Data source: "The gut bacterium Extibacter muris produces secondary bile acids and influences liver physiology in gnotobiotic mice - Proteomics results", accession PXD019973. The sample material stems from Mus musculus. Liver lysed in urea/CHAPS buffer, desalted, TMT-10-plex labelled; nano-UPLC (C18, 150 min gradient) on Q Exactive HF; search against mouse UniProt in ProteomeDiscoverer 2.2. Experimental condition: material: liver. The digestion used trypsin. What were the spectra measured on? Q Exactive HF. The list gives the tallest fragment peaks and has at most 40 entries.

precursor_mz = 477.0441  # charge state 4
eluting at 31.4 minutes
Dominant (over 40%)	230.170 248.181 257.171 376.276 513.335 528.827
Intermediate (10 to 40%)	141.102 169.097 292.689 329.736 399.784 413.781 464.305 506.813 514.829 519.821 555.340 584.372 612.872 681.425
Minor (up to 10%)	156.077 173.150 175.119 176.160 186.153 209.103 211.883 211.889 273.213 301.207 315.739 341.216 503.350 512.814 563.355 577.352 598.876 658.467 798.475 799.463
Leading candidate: (+229.16)-AK(+229.16)PAETPAPAHK(+229.16) (very strong)
Molecular formula: C78[13C]12H148N19[15N]3O22
Bonds covered: 9 of 11
Protein match: Dihydrolipoyllysine-residue succinyltransferase component of 2-oxoglutarate dehydrogenase complex, mitochondrial (Dlst, Q9D2G2)
Residues: 154-165
Species: Mus musculus
Measured neutral mass: 1904.147 Da
Annotation:
376.276 y1
513.335 y2
257.171 y2(2+)
584.372 y3
292.689 y3(2+)
681.425 y4
341.216 y4(2+)
301.207 b1
658.467 b2
329.736 b2(2+)
413.781 b4(2+)
528.827 b6(2+)
577.352 b7(2+)
612.872 b8(2+)
519.821 b6-18(2+)
273.213 a1
141.102 PA-28 internal
169.097 PA internal
209.103 AH internal
230.170 cleaved tag